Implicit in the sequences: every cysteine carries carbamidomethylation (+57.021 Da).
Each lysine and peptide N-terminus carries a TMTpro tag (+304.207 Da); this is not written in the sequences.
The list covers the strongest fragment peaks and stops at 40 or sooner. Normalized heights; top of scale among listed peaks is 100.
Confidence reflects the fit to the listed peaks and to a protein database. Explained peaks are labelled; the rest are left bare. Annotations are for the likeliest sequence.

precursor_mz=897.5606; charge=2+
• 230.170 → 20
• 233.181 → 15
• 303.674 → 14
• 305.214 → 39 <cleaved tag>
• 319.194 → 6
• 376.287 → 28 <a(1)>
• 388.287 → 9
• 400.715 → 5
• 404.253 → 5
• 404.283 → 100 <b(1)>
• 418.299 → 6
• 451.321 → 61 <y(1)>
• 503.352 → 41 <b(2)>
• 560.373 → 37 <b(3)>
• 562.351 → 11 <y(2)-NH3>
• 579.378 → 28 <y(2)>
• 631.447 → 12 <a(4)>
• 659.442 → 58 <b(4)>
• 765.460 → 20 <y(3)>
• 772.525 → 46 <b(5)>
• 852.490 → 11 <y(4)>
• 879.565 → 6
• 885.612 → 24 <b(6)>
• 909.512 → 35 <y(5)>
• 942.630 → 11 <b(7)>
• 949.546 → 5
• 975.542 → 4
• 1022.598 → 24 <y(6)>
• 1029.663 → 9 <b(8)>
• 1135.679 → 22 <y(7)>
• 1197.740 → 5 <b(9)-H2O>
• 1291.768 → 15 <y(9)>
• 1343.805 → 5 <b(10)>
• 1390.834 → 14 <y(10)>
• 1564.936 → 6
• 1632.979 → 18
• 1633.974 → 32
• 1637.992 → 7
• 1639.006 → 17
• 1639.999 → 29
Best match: VVGVLLGSWQK [confident]
Elemental formula: C72[13C]14H142N16[15N]4O20 | Theoretical neutral mass: 1793.1060 Da | Precursor error: +0.3 ppm | Matched intensity: 76% | Backbone bonds with an ion: 10 of 10 | Species: Homo sapiens | Measured neutral mass: 1793.107 Da

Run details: Derived from Homo sapiens. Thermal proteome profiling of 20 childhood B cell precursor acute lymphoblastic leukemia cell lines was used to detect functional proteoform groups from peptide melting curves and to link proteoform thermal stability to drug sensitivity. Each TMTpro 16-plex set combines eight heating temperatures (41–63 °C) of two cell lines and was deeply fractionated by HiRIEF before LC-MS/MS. Sample details: material: cells; health: childhood B cell precursor acute lymphoblastic leukemia; extract: soluble protein after heat treatment; fraction: 56. The digestion used trypsin. Instrument and fragmentation method: Q Exactive HF, HCD.